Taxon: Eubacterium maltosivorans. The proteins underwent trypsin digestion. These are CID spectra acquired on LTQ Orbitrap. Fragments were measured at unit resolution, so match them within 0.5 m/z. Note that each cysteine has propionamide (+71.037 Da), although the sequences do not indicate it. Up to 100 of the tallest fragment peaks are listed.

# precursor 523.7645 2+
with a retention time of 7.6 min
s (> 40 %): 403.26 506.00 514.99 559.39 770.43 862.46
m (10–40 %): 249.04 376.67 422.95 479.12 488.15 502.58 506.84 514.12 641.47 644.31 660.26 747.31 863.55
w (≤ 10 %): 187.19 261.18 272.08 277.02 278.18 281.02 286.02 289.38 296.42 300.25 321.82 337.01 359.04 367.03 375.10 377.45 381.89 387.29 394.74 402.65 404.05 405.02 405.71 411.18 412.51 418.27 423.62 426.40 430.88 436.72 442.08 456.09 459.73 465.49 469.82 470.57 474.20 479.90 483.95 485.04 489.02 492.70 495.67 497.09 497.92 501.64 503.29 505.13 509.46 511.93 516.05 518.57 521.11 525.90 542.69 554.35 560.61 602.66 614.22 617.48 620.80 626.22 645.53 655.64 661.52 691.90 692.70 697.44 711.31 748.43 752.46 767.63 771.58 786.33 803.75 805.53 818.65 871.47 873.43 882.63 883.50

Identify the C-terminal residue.
Arginine (R).

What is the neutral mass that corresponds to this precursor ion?
1045.514 Da. Working: subtract the proton mass 1.00728 from the m/z, then multiply by 2.

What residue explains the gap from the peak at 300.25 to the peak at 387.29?
Observed difference: 87.04. Matching residue: serine (S). Residue mass: 87.03.

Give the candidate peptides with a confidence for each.
  LADSTGVNNR (prob. 99%)

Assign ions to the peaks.
300.25 -> b3+; 387.29 -> b4+; 403.26 -> y3+; 422.95 -> y8-H2O++; 488.15 -> b5+; 489.02 -> b5+ isotope; 514.99 -> parent-H2O++; 559.39 -> y5+; 644.31 -> b7+; 660.26 -> y6+; 747.31 -> y7+; 862.46 -> y8+; 863.55 -> y8+ isotope